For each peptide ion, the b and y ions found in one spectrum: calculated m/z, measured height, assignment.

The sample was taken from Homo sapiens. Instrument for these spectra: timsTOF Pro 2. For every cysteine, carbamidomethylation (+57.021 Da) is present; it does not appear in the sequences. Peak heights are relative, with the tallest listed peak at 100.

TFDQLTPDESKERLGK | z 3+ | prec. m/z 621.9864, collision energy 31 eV
808.418 ... 100 = y14++, 686.875 ... 31 = y12++, 750.904 ... 30 = y13++, 630.333 ... 29 = y11++, 706.341 ... 29 = b6, 249.123 ... 28 = b2, 579.809 ... 27 = y10++, 473.319 ... 23 = y4
473.769 ... 18 = y8++, 1061.559 ... 18 = y9, 364.150 ... 16 = b3, 602.362 ... 15 = y5, 605.293 ... 14 = b5, 1372.743 ... 13 = y12, 859.423 ... 13 = b15++, 730.457 ... 12 = y6
946.532 ... 11 = y8, 817.489 ... 10 = y7, 918.420 ... 10 = b8, 492.209 ... 9 = b4, 1259.659 ... 2 = y11, 1158.611 ... 2 = y10

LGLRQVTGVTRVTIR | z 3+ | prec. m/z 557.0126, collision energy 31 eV
551.341 ... 100 = y10++, 451.283 ... 48 = y8++, 667.425 ... 39 = b6, 591.359 ... 39 = b11++, 373.238 ... 35 = y6++, 691.417 ... 34 = b13++, 413.251 ... 33 = b8++, 640.893 ... 30 = b12++
615.370 ... 29 = y11++, 488.319 ... 26 = y4, 501.806 ... 22 = y9++, 322.714 ... 21 = y5++, 440.298 ... 20 = b4, 825.494 ... 19 = b8, 747.959 ... 16 = b14++, 924.562 ... 14 = b9
568.357 ... 7 = b5, 768.473 ... 3 = b7

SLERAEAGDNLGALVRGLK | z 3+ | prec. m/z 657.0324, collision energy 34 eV
813.531 ... 100 = y8, 1043.475 ... 50 = b10, 572.388 ... 48 = y5, 929.432 ... 32 = b9, 522.241 ... 31 = b10++, 685.472 ... 28 = y6, 465.220 ... 28 = b9++, 407.269 ... 26 = y8++
756.509 ... 21 = y7, 578.783 ... 20 = b11++, 926.615 ... 19 = y9, 578.346 ... 17 = y11++, 330.166 ... 16 = b3, 607.294 ... 16 = b12++, 757.384 ... 16 = b7, 855.450 ... 15 = b17++
1284.618 ... 15 = b13, 642.375 ... 15 = y13++, 520.832 ... 14 = y10++, 911.992 ... 13 = b18++, 473.319 ... 13 = y4, 343.240 ... 12 = y6++, 407.706 ... 12 = b8++, 557.304 ... 12 = b5
699.355 ... 12 = b14++, 606.857 ... 12 = y12++, 884.987 ... 12 = y17++, 463.811 ... 12 = y9++, 378.758 ... 11 = y7++, 260.197 ... 11 = y2, 706.896 ... 9 = y14++, 941.529 ... 9 = y18++
814.405 ... 8 = b8, 826.939 ... 8 = b16++, 1213.581 ... 8 = b12, 642.813 ... 7 = b13++, 686.347 ... 7 = b6, 1156.559 ... 7 = b11, 1212.706 ... 7 = y12, 317.218 ... 6 = y3
486.267 ... 5 = b4, 1040.657 ... 5 = y10, 1155.684 ... 1 = y11

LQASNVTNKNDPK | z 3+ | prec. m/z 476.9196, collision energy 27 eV
658.334 ... 100 = y12++, 473.235 ... 87 = y4, 244.166 ... 85 = y2, 558.786 ... 84 = y10++, 593.297 ... 81 = b11++, 715.373 ... 60 = y6, 816.421 ... 51 = y7, 601.330 ... 43 = y5
594.304 ... 42 = y11++, 1116.564 ... 33 = y10

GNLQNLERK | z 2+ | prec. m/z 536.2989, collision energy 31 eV
787.442 ... 100 = y6, 659.383 ... 66 = y5, 285.156 ... 49 = b3, 925.485 ... 44 = b8, 303.214 ... 31 = y2, 900.526 ... 31 = y7, 527.257 ... 31 = b5, 432.257 ... 28 = y3
545.341 ... 26 = y4, 413.214 ... 24 = b4

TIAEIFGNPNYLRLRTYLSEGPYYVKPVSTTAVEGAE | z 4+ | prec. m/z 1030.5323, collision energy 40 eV
930.510 ... 100 = b16++, 594.809 ... 94 = y12++, 1130.555 ... 73 = y21++, 1335.190 ... 66 = b23++, 846.436 ... 63 = b8, 575.267 ... 60 = y6, 676.315 ... 51 = y7, 1188.611 ... 51 = y12
504.230 ... 49 = y5, 745.394 ... 47 = b13++, 405.162 ... 45 = y4, 1205.132 ... 45 = b21++, 415.219 ... 41 = b4, 528.303 ... 38 = b5, 1176.621 ... 34 = b20++, 1060.516 ... 31 = y11
732.393 ... 31 = b7, 1287.679 ... 29 = y13, 1068.584 ... 5 = b18++, 1259.129 ... 5 = y23++

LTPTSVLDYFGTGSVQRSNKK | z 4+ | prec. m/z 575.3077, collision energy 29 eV
581.320 ... 100 = y11++, 502.286 ... 98 = y9++, 793.900 ... 98 = y14++, 552.810 ... 93 = y10++, 654.855 ... 90 = y12++, 736.386 ... 79 = y13++, 827.451 ... 62 = b8, 850.442 ... 57 = y15++
994.016 ... 56 = y18++, 599.340 ... 52 = b6, 1012.508 ... 52 = b19++, 712.424 ... 36 = b7

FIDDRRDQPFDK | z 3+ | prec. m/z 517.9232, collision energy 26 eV
703.328 ... 100 = b11++, 506.261 ... 91 = y4, 491.214 ... 89 = b4, 523.754 ... 79 = b8++, 588.791 ... 79 = y9++, 645.815 ... 79 = b10++, 459.725 ... 76 = b7++, 702.847 ... 75 = y11++
646.305 ... 65 = y10++, 1061.549 ... 63 = y8, 634.320 ... 60 = y5, 647.315 ... 60 = b5, 376.187 ... 52 = b3

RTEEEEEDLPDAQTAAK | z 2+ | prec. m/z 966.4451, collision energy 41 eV
1414.597 ... 100 = b12, 589.330 ... 81 = y6, 801.410 ... 80 = y8, 387.199 ... 62 = b3, 914.494 ... 60 = y9, 289.187 ... 59 = y3, 1018.396 ... 58 = b8, 1131.480 ... 57 = b9
1228.533 ... 55 = b10, 1343.560 ... 16 = b11

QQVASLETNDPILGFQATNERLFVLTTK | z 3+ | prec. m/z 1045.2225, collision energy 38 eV
627.346 ... 100 = b6, 356.193 ... 96 = b3, 760.925 ... 91 = y13++, 1024.581 ... 84 = y18++, 1389.737 ... 70 = y25++, 1139.115 ... 65 = y20++, 696.896 ... 64 = y12++, 1254.161 ... 64 = y22++
1086.506 ... 56 = b10, 561.361 ... 55 = y5, 427.230 ... 54 = b4, 1082.094 ... 49 = y19++, 756.389 ... 46 = b7, 1310.703 ... 40 = y23++, 1354.219 ... 35 = y24++, 1189.639 ... 33 = y21++
514.262 ... 30 = b5

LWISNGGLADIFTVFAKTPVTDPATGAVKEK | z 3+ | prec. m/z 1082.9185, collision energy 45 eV
771.430 ... 100 = y15++, 500.287 ... 86 = b4, 1016.549 ... 86 = b19++, 656.859 ... 82 = y13++, 806.949 ... 80 = y16++, 413.255 ... 75 = b3, 1288.702 ... 73 = y25++, 841.457 ... 69 = b8
1417.750 ... 69 = y28++, 1203.649 ... 68 = y23++, 1168.131 ... 65 = y22++, 1317.213 ... 60 = y26++, 968.022 ... 59 = b18++, 614.330 ... 56 = b5, 900.515 ... 56 = y9, 404.250 ... 53 = y3
803.462 ... 53 = y8, 728.373 ... 51 = b7, 300.171 ... 50 = b2, 1116.607 ... 42 = b21++, 1110.617 ... 40 = y21++, 1027.521 ... 38 = b10, 1174.120 ... 37 = b22++, 1374.234 ... 36 = y27++
707.383 ... 32 = y14++, 732.425 ... 31 = y7, 1015.542 ... 31 = y10, 1116.589 ... 31 = y11, 912.494 ... 29 = b9, 1474.292 ... 16 = y29++

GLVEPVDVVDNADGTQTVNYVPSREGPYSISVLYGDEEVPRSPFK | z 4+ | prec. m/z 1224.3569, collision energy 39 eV
908.509 ... 100 = b9, 399.224 ... 89 = b4, 1120.565 ... 82 = y20++, 1208.616 ... 67 = b12, 1323.643 ... 66 = b13, 595.345 ... 61 = b6, 1023.536 ... 61 = b10, 710.372 ... 41 = b7
270.181 ... 28 = b3

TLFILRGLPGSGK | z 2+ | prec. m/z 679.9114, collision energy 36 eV
914.582 ... 100 = b8, 445.241 ... 78 = y5, 362.207 ... 57 = b3, 348.188 ... 53 = y4, 884.531 ... 43 = y9, 475.292 ... 43 = b4, 291.166 ... 41 = y3, 997.615 ... 40 = y10
615.346 ... 38 = y7, 771.447 ... 37 = y8, 801.498 ... 33 = b7, 744.477 ... 31 = b6, 1011.635 ... 29 = b9, 1068.656 ... 25 = b10, 1155.688 ... 19 = b11, 588.376 ... 15 = b5
1212.710 ... 15 = b12, 1144.684 ... 9 = y11

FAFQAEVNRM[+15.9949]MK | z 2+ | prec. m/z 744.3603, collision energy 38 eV
565.277 ... 100 = b5, 219.113 ... 71 = b2, 694.320 ... 63 = b6, 794.401 ... 61 = y6, 494.240 ... 58 = b4, 1269.608 ... 57 = y10, 1341.608 ... 57 = b11, 695.333 ... 39 = y5
425.189 ... 31 = y3, 994.481 ... 8 = y8